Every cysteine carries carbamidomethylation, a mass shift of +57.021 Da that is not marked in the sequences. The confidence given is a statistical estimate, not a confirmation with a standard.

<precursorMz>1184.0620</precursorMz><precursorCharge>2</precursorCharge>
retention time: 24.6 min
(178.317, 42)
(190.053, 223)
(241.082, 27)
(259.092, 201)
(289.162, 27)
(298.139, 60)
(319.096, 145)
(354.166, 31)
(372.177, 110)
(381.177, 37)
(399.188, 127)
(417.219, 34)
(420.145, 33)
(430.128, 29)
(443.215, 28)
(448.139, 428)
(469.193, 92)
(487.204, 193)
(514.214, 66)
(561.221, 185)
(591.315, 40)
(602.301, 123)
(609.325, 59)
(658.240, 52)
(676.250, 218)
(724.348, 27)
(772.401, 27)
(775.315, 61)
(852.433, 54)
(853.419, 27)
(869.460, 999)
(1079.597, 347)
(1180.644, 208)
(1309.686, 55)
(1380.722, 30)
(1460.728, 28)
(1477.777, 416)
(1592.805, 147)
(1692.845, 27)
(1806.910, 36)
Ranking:
- [+42.0106]-M[+15.9949]EELDVDPAETPIPGLGQQNR (very strong)
Mods: acetylation on the N-terminus and oxidation on M1 | Monoisotopic mass: 2366.1060 Da | Matched intensity: 92% | Bond coverage: 16 of 20 | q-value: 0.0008 | Observed mass: 2366.109 Da | Stretches of unproven order: P12-I13, G15-L16, G17-Q18, N20-R21
Peak identities: 289.162 = y2 +NR | 417.219 = y3 +Q | 602.301 = y5 +GQ | 772.401 = y7 +GL | 869.460 = y8 +P | 1079.597 = y10 +PI | 1180.644 = y11 +T | 1309.686 = y12 +E | 1380.722 = y13 +A | 1477.777 = y14 +P | 1592.805 = y15 +D | 1806.910 = y17 +DV | 190.053 = b1 +[+42.0106]-M[+15.9949] | 319.096 = b2 +E | 448.139 = b3 +E | 561.221 = b4 +L | 676.250 = b5 +D | 775.315 = b6 +V | 852.433 = y8-NH3 | 430.128 = b3-H2O | 658.240 = b5-H2O | 420.145 = a3 | 241.082 = int(EE-H2O) | 259.092 = int(EE) | 298.139 = int(PAE) | 354.166 = int(EEL-H2O) | 372.177 = int(EEL) | 399.188 = int(PAET) | 443.215 = int(LDVD) | 487.204 = int(EELD) | 609.325 = int(PAETPI)

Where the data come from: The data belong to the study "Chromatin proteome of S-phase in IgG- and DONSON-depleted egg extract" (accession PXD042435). Species: Xenopus laevis. Proteins were digested with trypsin. Acquisition instrument: Orbitrap Fusion Lumos.